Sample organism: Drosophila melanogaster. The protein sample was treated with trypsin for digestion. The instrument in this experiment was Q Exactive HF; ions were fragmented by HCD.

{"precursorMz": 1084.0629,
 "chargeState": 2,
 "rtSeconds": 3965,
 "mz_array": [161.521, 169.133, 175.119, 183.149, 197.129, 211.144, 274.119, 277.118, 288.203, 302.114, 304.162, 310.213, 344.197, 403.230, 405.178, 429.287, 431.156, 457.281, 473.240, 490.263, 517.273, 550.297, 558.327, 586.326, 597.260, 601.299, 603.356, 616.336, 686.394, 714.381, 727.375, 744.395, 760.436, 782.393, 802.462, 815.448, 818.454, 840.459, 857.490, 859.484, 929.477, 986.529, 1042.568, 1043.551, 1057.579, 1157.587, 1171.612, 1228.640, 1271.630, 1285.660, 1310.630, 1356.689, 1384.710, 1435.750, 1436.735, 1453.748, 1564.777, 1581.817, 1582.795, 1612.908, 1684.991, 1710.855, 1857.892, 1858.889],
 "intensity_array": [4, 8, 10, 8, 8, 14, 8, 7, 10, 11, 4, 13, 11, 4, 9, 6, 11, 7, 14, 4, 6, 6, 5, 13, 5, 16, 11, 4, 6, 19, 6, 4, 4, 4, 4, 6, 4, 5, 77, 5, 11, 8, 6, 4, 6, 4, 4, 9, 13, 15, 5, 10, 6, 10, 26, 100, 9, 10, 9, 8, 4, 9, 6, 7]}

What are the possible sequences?
LPVFEQPAGGNAEPPLFVER - 99%

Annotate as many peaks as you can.
169.133 = internal-PV-CO, 175.119 = y1, 183.149 = a2, 197.129 = internal-PV, 211.144 = b2, 277.118 = internal-FE, 304.162 = y2, 310.213 = b3, 344.197 = internal-PVF, 403.230 = y3, 405.178 = internal-FEQ, 429.287 = a4, 457.281 = b4, 473.240 = internal-PVFE, 550.297 = y4, 558.327 = a5, 586.326 = b5, 601.299 = internal-PVFEQ, 714.381 = b6, 727.375 = y14^2, 760.436 = y6, 782.393 = y15-H2O^2, 840.459 = y7-NH3, 857.490 = y7, 929.477 = y17^2, 986.529 = y8, 1057.579 = y9, 1171.612 = y10, 1228.640 = y11, 1285.660 = y12, 1310.630 = b13, 1356.689 = y13, 1435.750 = y14-H2O, 1436.735 = y14-NH3, 1453.748 = y14, 1564.777 = y15-NH3, 1581.817 = y15, 1710.855 = y16, 1857.892 = y17, 1858.889 = y17+i

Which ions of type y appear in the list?
y1, y2, y3, y4, y6, y7, y8, y9, y10, y11, y12, y13, y14, y15, y16 and y17.

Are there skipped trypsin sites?
Zero missed sites.

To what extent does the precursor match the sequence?
We calculate m/z 1084.0628, so the error is +0.1 ppm.

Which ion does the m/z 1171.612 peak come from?
The peak at m/z 1171.612 comes from y10, that is, the last 10 residues (NAEPPLFVER), charge 1+.